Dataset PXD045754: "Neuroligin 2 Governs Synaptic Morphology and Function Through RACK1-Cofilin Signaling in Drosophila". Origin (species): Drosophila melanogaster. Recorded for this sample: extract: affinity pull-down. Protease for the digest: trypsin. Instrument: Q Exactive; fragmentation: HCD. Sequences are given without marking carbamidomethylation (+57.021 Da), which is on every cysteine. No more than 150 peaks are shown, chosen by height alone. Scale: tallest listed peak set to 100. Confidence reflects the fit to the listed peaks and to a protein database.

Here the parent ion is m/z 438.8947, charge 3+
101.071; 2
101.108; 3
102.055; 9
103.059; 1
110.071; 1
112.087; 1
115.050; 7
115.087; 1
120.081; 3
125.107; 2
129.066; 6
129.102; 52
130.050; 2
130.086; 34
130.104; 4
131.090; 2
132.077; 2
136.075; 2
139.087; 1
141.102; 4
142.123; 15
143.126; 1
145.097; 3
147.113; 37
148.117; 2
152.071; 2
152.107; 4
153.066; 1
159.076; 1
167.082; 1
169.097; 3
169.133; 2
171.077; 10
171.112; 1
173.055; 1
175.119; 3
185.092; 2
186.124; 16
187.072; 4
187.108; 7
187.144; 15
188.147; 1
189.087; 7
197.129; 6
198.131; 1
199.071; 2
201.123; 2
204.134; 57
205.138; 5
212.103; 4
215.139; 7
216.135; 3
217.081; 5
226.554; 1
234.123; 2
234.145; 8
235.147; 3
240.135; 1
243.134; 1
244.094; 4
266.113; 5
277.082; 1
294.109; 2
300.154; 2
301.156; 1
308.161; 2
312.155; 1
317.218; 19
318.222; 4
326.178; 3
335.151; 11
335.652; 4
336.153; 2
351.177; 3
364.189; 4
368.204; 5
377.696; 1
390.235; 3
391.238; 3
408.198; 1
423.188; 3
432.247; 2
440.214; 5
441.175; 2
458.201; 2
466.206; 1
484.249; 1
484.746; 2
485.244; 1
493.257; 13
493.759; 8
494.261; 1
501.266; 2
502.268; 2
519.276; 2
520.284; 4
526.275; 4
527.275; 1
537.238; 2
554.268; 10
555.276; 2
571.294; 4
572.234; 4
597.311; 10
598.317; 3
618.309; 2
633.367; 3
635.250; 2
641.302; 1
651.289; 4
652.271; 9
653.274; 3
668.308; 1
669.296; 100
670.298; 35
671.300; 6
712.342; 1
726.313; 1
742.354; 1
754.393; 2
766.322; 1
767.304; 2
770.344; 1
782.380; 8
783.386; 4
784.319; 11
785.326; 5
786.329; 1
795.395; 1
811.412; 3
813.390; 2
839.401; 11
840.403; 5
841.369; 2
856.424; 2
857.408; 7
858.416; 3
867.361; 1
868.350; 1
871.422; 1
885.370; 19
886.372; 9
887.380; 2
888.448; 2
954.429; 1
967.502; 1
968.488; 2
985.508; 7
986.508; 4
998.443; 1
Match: ITDPNRGEDIGK [confident, 99%]
Mods: none | Chemical formula: C54H91N17O21 | Theoretical neutral mass: 1313.6575 Da | Precursor error: +3.6 ppm | Share of listed intensity explained: 58% | Source protein: Tripeptidyl-peptidase 2 (TppII, Q9V6K1) | Measured neutral mass: 1313.662 Da | Order not fixed by the main ion series: I1-T2, N5-R6
Peak annotations:
mz,ion
101.108,immonium K
102.055,immonium E
103.059,immonium E iso1
112.087,immonium R-NH3
129.102,y1-H2O
130.086,y1-NH3
130.104,y1-H2O iso1
131.090,y1-NH3 iso1
147.113,y1
148.117,y1 iso1
186.124,y2-H2O
187.108,y2-NH3
187.144,a2
188.147,a2 iso1
197.129,b2-H2O
198.131,b2-H2O iso1
204.134,y2
205.138,y2 iso1
215.139,b2
312.155,b3-H2O
317.218,y3
318.222,y3 iso1
368.204,int PNR
377.696,b7++
432.247,y4
458.201,int RGED
484.249,y9-H2O++
484.746,y9-NH3++
485.244,y9-NH3++ iso1
493.257,y9++
493.759,y9++ iso1
494.261,y9++ iso2
554.268,int PNRGE
555.276,int PNRGE iso1
618.309,y6
669.296,int PNRGED
670.298,int PNRGED iso1
671.300,int PNRGED iso2
871.422,y8-NH3
888.448,y8
967.502,y9-H2O
968.488,y9-NH3
985.508,y9
986.508,y9 iso1